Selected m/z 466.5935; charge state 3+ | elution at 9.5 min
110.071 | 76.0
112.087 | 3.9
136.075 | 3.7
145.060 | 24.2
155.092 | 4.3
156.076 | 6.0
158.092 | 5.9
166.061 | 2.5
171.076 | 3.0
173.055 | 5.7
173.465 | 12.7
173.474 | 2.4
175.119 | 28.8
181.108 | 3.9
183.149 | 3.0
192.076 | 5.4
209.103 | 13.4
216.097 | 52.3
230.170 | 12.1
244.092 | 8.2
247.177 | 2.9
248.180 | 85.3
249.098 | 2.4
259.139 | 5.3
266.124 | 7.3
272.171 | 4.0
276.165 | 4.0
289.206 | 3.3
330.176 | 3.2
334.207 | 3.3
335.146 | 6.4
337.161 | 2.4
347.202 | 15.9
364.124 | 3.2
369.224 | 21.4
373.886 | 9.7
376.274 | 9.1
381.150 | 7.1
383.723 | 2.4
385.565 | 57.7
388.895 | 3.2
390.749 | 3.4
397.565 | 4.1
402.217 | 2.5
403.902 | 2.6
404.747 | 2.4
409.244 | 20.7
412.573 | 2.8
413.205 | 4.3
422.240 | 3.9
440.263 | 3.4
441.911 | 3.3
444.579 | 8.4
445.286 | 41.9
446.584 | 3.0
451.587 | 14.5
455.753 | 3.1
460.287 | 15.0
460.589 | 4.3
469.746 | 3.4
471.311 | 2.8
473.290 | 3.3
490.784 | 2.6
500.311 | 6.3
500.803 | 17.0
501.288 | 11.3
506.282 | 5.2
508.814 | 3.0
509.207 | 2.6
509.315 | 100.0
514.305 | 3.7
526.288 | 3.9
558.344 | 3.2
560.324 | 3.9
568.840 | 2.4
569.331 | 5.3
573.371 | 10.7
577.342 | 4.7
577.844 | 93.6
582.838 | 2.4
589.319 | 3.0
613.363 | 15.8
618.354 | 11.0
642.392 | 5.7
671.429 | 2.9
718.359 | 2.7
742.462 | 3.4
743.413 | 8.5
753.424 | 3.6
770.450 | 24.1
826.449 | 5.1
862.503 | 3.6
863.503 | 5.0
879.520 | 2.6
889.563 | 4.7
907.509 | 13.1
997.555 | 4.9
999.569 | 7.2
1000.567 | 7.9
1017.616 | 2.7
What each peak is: 175.119 y1, 276.165 y2, 347.202 y3, 460.287 y4, 573.371 y5, 402.217 b1, 413.205 b5(2+), 469.746 b6(2+), 526.288 b7(2+), 158.092 y1-17, 259.139 y2-17, 330.176 y3-17, 642.392 y6-18, 770.450 y7-18, 907.509 y8-18, 460.589 p-18(3+), 337.161 internal AHQ, 110.071 imm. H, 112.087 imm. R-17, 230.170 whole tag
Assignment: (+229.16)-D(+57.02)AHQSLLATR - moderate, 65%; or (+229.16)-DAH(+57.02)QSLLATR - very weak, 20%
Protein's organism: Chaetomium thermophilum | Neutral mass: 1396.759 Da

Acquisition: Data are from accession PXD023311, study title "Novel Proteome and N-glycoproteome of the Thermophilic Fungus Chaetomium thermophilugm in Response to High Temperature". Sample origin: Thermochaetoides thermophila. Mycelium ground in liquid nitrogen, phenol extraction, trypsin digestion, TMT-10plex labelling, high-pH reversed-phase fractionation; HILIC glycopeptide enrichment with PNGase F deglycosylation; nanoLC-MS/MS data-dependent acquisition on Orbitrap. Digestion was done with trypsin. The mass spectrometer used was Q Exactive Plus, with HCD as the fragmentation method.